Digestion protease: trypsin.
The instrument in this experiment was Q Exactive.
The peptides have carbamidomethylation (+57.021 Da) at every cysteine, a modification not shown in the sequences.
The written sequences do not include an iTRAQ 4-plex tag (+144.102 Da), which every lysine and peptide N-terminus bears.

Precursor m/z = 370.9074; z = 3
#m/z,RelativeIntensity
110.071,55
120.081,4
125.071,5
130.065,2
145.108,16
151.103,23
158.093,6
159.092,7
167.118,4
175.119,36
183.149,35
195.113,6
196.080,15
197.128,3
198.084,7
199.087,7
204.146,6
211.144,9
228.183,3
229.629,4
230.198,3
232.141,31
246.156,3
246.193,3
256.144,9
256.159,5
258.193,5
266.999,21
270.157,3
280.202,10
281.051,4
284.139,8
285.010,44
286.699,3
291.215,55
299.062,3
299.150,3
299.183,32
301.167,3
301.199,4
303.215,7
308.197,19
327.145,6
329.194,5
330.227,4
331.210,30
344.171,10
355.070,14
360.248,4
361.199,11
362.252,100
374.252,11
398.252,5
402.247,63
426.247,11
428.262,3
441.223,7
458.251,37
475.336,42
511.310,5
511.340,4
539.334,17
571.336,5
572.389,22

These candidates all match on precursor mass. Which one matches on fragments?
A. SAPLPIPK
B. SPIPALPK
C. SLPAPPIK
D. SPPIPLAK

The answer is D. Match counts for b and y ions: 2 for A, 6 for B, 2 for C and 9 for D.

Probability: 99%
Fragment ions:
ion	m/z
y1	291.215
y2	362.252
y3	475.336
y4	572.389
y4(2+)	286.699
b1	232.141
b2	329.194
b3	426.247
b4	539.334
a1	204.146
a2	301.199
a3	398.252
a4	511.340
PPI internal	308.197
whole tag	145.108